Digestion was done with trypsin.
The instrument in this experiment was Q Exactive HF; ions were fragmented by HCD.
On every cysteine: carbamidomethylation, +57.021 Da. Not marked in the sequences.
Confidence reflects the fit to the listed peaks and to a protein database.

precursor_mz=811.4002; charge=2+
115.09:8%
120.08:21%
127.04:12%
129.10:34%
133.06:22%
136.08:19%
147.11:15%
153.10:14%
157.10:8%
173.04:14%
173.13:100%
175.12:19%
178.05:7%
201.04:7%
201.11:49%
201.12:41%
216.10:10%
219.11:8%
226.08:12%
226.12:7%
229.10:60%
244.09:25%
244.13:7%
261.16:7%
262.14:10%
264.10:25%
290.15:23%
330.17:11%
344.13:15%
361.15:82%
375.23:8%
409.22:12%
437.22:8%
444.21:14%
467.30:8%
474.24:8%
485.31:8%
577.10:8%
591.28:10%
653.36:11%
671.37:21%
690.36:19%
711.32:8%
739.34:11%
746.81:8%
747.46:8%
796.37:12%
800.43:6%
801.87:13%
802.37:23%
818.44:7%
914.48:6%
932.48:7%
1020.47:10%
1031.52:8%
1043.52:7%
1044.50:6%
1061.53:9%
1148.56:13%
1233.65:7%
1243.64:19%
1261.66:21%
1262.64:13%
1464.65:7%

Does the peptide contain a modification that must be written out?
Nope.

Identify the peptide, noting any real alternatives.
SIENFGEKDKLPMN, probability 99%

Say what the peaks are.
{"imm(F)": 120.08, "y1": 133.06, "a2": 173.13, "b2": 201.12, "y2": 264.10, "b3": 330.17, "y3-NH3": 344.13, "y3": 361.15, "b4": 444.21, "y4": 474.24, "internal KDKL": 485.31, "b5": 591.28, "b9": 1020.47, "y9": 1031.52, "b10": 1148.56, "a11": 1233.65, "b11-H2O": 1243.64, "b11": 1261.66}

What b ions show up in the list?
b2, b3, b4, b5, b9, b10 and b11.

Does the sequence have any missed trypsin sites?
Yes; the enzyme missed 2, after K8 and K10.

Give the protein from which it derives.
Novel putative transporter 1, putative (PF3D7_0104800, Q8I291), residues 564 to 577.

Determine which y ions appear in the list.
y1, y2, y3, y4 and y9.